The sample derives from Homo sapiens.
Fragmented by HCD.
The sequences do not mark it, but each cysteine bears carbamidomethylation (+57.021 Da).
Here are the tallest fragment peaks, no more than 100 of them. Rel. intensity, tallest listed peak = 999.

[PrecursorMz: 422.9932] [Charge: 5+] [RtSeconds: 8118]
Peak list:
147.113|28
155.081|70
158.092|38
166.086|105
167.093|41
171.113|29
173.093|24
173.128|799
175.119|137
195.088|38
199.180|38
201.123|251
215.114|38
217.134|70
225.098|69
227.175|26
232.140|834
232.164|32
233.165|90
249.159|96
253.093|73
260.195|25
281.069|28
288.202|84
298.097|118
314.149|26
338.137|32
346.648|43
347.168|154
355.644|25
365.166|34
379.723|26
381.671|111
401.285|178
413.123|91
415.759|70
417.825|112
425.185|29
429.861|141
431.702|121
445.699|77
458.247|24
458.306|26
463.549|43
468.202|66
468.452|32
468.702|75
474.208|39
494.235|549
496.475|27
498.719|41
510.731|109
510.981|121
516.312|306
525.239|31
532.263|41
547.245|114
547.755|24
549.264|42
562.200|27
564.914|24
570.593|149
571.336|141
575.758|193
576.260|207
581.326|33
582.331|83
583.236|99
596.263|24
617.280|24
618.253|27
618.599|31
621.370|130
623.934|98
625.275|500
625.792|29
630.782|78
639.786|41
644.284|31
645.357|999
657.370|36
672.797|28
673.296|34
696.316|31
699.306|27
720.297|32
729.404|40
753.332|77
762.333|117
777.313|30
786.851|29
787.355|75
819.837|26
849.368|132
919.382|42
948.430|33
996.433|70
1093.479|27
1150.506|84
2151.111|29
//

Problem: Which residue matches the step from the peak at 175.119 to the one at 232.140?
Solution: Gap: 57.021 | Match: glycine (G) | Residue mass: 57.021

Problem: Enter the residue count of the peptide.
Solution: Residue count: 19.

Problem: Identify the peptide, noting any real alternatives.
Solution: AGLCHDLGHGPFSHMFDGR (prob. 99%)

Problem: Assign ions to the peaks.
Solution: 158.092 (y1-NH3), 175.119 (y1), 215.114 (y2-NH3), 232.140 (y2), 347.168 (y3), 365.166 (y9+++), 381.671 (y6++), 413.123 (int. CHD), 425.185 (y7++), 429.861 (y11+++), 468.202 (int. GLCH), 494.235 (y4), 498.719 (y8++), 547.245 (y9++), 570.593 (y15+++), 575.758 (y10++), 576.260 (y10++ iso1), 623.934 (y16+++), 625.275 (y5), 644.284 (y11++), 672.797 (y12++), 673.296 (y12++ iso1), 762.333 (y6), 786.851 (y14++), 849.368 (y7), 996.433 (y8), 1093.479 (y9), 1150.506 (y10)

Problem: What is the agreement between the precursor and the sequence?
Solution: Referenced to the computed m/z of 422.9925, the error is +1.6 ppm.

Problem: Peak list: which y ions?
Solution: y1, y2, y3, y4, y5, y6, y7, y8, y9, y10, y11, y12, y14, y15 and y16.